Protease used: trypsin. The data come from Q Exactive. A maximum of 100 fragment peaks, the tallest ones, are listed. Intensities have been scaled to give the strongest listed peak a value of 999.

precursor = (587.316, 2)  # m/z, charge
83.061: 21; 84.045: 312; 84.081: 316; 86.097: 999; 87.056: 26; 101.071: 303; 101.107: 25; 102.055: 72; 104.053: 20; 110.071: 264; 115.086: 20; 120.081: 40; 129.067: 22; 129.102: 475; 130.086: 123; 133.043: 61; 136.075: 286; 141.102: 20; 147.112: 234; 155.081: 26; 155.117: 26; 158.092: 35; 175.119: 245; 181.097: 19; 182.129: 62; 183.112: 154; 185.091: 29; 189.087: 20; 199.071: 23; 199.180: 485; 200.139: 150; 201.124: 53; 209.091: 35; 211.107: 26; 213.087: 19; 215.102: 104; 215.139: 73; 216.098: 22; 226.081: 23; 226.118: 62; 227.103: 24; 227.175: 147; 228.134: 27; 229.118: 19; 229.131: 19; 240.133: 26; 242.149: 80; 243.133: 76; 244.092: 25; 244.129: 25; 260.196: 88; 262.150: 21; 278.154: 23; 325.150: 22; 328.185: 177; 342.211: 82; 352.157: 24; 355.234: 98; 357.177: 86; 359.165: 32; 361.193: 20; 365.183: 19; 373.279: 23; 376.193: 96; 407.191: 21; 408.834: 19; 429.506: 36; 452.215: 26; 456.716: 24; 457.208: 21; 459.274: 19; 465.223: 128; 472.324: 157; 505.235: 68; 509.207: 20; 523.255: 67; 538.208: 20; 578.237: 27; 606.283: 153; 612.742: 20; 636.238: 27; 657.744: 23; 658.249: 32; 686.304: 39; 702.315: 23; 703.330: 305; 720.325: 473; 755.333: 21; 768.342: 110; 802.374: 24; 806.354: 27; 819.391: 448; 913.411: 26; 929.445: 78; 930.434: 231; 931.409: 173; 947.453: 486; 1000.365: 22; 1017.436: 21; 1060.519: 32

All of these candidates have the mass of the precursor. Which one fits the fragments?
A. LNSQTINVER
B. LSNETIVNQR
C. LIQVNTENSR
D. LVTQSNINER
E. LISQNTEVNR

(C)

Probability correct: 0.99
Assigned peaks:
immonium L/I 86.097
y8 947.453
a2 199.180
y6 720.325
y7 819.391
immonium E-H2O 84.045
immonium Q 101.071
y1 175.119
y8-NH3 930.434
y5 606.283
QV-CO internal 200.139
b2 227.175
y8-H2O++ 465.223
b3 355.234
y3 376.193
IQ internal 242.149
y8-H2O 929.445
immonium E 102.055
y4 505.235
y1-NH3 158.092
y3-NH3 359.165
QV internal 228.134
immonium N 87.056
EN internal 244.092
y7-NH3 802.374
y6-NH3++ 352.157
y6-H2O 702.315
EN-H2O internal 226.081
NT internal 216.098
y2 262.150